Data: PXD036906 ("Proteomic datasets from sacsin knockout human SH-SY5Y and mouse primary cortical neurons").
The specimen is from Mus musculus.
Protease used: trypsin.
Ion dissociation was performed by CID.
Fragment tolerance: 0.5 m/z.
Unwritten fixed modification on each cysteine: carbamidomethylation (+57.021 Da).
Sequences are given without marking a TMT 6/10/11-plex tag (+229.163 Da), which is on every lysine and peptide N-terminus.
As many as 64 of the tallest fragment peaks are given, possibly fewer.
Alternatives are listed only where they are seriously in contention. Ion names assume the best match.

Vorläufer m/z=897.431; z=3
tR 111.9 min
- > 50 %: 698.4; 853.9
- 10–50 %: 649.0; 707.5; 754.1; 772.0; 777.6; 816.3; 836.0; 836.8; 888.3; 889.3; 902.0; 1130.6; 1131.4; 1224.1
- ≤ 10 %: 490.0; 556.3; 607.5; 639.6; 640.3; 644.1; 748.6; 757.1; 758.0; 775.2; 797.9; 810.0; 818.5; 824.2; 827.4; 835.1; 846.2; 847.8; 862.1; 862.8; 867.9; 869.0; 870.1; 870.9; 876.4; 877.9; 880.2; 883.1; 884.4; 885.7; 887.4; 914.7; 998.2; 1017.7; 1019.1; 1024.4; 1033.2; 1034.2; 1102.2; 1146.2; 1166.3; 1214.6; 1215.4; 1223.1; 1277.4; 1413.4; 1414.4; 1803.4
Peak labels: 644.1 y6, 888.3 y8 +PM[Oxidation], 1277.4 y11 +EEM, 707.5 b10++, 772.0 b11++ +E, 836.8 b12++ +E, 902.0 b13++ +M, 1130.6 b17++, 1166.3 b18++ +A, 698.4 b10-H2O++, 827.4 b12-H2O++, 1214.6 b19-H2O++
Likeliest peptide: DIETFYNTTVEEMPM[Oxidation]NVADLI 90%
Molecular formula: C115[13C]4H185N24[15N]O41S2 | Monoisotopic mass: 2689.2706 Da | Share of listed intensity explained: 31% | Cleavages seen: 7 of 20 | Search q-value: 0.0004 | Precursor neutral mass: 2689.271 Da